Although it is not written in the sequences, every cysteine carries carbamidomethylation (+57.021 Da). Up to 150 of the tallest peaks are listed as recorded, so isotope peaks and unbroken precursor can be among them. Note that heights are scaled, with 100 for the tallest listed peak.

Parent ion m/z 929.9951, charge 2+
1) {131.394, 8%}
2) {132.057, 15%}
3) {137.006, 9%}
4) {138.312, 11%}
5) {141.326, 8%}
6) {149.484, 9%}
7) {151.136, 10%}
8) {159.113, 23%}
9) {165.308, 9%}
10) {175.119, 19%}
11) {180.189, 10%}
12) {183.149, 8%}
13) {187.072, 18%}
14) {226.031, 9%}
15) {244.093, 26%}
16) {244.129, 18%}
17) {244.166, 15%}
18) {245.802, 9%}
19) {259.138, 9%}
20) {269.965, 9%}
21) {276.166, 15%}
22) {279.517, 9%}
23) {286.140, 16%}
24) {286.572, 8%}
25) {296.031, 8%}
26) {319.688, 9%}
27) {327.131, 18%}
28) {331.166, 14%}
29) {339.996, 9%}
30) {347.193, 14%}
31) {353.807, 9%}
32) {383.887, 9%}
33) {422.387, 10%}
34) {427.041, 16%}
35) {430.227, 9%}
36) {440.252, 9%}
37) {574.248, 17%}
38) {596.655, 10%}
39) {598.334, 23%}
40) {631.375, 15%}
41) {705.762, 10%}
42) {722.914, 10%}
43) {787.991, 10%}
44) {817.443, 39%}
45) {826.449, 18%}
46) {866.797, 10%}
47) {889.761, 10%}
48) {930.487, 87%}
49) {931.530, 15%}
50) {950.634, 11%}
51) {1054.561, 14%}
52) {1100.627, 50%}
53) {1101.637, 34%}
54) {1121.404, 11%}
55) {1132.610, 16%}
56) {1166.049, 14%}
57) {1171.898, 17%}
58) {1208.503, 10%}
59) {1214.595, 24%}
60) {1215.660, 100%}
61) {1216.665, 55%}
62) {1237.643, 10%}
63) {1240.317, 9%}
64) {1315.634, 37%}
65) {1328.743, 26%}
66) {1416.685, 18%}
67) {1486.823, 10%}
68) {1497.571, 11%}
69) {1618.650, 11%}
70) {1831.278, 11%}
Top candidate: SVGEGTIN[+0.9840]GLLGELLETR
How sure: 99%
Mods: deamidation on N8
Formula: C79H135N21O30
Theoretical neutral mass: 1857.9684 Da
Precursor mass error: +3.9 ppm
Intensity explained: 38%
Bond coverage: 9 of 17
From protein: Putative caspase recruitment domain-containing protein 17P (CARD17P, Q5XLA6)
Position in protein: 16-33
Order not fixed by the main ion series: S1-G3, G5-T6, G9-L11, G12-E13, L14-E16
Fragment assignments: 159.11 (a(2)), 175.12 (y(1)), 244.09 (internal GEG), 244.13 (b(3)), 259.14 (y(2)-NH3), 276.17 (y(2)), 286.14 (internal VGE), 631.38 (y(5)), 817.44 (y(7)), 1100.63 (y(10)), 1101.64 (y(10) 13C), 1215.66 (y(11)), 1216.67 (y(11) 13C), 1328.74 (y(12)), 1486.82 (y(14))
Probable second peptide in the scan: ADEQTTCEVLDYFLR/2 at m/z 930.43, with 187.07 (b(2)), 598.33 (y(4)), 826.45 (y(6)), 1054.56 (y(8)), 1214.60 (y(9)), 1315.63 (y(10)), 1416.69 (y(11))

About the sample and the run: The biological material was derived from Homo sapiens. The sample: clinical group: histologically normal; time: adult; material: CD4+ T cells; extract: basic reversed-phase peptide fractionation; method: basic reversed-phase fractionation, LTQ Orbitrap Elite; fraction: 12. Proteins were proteolysed with trypsin. Fragmentation method: HCD.